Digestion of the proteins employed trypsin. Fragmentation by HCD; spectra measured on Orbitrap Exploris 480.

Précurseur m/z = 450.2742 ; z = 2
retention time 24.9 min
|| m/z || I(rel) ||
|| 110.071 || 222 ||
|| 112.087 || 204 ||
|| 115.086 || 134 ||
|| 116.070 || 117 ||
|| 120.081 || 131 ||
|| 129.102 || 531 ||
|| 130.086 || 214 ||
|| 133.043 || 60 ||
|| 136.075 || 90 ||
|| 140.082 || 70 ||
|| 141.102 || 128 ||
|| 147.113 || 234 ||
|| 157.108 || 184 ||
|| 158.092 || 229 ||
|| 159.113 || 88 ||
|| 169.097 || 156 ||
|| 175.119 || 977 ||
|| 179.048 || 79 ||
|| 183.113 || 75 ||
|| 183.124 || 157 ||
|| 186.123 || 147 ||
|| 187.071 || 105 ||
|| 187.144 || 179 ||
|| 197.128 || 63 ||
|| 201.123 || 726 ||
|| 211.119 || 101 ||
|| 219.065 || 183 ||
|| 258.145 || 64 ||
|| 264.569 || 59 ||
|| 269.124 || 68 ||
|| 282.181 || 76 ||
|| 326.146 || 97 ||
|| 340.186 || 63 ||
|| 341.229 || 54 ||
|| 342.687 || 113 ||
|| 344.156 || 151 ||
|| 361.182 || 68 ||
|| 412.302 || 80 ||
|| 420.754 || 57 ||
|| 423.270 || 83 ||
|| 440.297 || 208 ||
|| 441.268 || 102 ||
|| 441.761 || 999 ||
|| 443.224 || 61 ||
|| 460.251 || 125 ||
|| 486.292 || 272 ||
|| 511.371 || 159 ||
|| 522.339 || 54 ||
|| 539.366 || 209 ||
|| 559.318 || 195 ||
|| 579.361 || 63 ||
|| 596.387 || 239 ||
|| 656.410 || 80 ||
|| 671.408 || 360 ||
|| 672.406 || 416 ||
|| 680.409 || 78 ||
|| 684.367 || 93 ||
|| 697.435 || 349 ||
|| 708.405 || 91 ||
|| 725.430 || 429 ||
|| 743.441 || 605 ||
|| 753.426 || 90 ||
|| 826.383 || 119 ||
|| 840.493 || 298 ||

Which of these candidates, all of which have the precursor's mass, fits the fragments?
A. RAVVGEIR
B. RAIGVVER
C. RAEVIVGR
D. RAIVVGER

RAIVVGER, labeled D.

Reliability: 99%
Peaks accounted for: 112.087 [immonium R-NH3] | 157.108 [y(1)-H2O] | 158.092 [y(1)-NH3] | 175.119 [y(1)] | 187.071 [GE internal] | 211.119 [b(2)-NH3] | 341.229 [b(3)] | 344.156 [y(3)-NH3] | 361.182 [y(3)] | 412.302 [a(4)] | 423.270 [b(4)-NH3] | 440.297 [b(4)] | 441.268 [precursor-H2O(2+)] | 441.761 [precursor-NH3(2+)] | 443.224 [y(4)-NH3] | 460.251 [y(4)] | 511.371 [a(5)] | 522.339 [b(5)-NH3] | 539.366 [b(5)] | 559.318 [y(5)] | 579.361 [b(6)-NH3] | 596.387 [b(6)] | 672.406 [y(6)] | 697.435 [a(7)] | 708.405 [b(7)-NH3] | 725.430 [b(7)] | 743.441 [y(7)]